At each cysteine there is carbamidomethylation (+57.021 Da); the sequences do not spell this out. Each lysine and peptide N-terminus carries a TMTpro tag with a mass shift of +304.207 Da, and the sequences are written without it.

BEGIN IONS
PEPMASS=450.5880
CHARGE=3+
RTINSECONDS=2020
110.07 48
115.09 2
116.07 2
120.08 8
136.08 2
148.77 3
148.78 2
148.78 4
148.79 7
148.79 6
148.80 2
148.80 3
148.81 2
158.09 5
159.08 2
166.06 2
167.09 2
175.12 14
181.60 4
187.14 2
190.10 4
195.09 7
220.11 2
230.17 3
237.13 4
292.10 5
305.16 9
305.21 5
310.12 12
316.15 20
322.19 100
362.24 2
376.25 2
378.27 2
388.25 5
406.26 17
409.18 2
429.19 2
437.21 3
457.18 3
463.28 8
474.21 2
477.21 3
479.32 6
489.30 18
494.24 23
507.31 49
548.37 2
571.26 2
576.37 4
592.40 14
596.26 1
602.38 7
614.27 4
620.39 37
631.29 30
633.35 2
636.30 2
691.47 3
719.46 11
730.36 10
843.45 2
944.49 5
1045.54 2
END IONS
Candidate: TTLVHGDFR (prob. 99%)
Modifications: only the fixed ones
Molecular formula: C54[13C]7H97N15[15N]2O17
Explained intensity: 84%
Bond coverage: 8 of 8
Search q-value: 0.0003
Protein: Acyl-CoA dehydrogenase family member 10 (Acad10, Q8K370)
Position in protein: 457-465
Neutral mass: 1348.742 Da
Order taken from the database: none
Fragment matches:
322.19	y_2
507.31	b_2
110.07	H immonium
620.39	b_3
631.29	y_5
494.24	y_4
316.15	y_5^2+
489.30	b_2-18
406.26	b_1
592.40	a_3
175.12	y_1
310.12	internal HGD
719.46	b_4
730.36	y_6
305.16	y_2-17
120.08	F immonium
195.09	internal HG
602.38	b_3-18
479.32	a_2
944.49	y_8
158.09	y_1-17
305.21	whole tag
237.13	internal VH
614.27	y_5-17
437.21	y_3
691.47	a_4
477.21	y_4-17
457.18	internal HGDF
843.45	y_7
409.18	internal VHGD
378.27	a_1
167.09	internal HG-28

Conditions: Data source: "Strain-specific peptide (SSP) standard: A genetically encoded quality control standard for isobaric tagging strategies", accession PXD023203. The biological material was derived from Mus musculus. The digestion used trypsin. Instrument used: Orbitrap Eclipse. Fragmentation used: HCD.